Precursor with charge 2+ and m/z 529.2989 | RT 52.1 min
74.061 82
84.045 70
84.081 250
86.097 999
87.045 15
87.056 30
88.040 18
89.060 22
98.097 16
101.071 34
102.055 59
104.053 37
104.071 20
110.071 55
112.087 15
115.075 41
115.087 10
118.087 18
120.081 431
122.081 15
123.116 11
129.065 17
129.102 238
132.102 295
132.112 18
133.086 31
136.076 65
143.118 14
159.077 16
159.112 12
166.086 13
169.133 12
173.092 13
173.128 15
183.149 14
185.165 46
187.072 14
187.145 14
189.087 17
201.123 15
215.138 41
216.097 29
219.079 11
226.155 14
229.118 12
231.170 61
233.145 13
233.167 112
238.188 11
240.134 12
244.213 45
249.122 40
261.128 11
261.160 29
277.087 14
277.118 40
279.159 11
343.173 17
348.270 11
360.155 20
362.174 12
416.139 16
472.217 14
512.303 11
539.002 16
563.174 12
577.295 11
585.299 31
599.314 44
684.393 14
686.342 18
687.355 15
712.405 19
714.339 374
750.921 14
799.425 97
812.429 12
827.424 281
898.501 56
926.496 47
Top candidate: DARELELVI
Posterior probability: 99%
PTMs: none | Molecular formula: C46H80N12O16 | Bonds covered: 7 of 8 | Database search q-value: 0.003 | Measured neutral mass: 1056.583 Da | Order not shown by the fragments: D1-A2
Fragment annotation: {"y_1": 132.102, "y_2": 231.170, "b_2": 187.072, "b_3": 343.173, "b_4": 472.217, "b_5": 585.299, "b_6": 714.339, "b_7": 827.424, "b_8": 926.496, "a_1": 88.040, "a_2": 159.077, "a_6": 686.342, "a_7": 799.425, "a_8": 898.501, "Imm-E-18": 84.045, "Imm-L/I": 86.097, "Imm-E": 102.055, "Imm-R-17": 112.087}

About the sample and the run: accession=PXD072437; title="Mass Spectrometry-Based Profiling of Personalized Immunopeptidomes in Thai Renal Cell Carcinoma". Sampled organism(s): Homo sapiens. Experimental condition: material: kidney tumour tissue; clinical group: renal cell carcinoma; extract: HLA class I immunopeptides (W6/32 immunoprecipitation); fraction: 6. Protease digestion: not performed. MS/MS acquired on Q Exactive HF.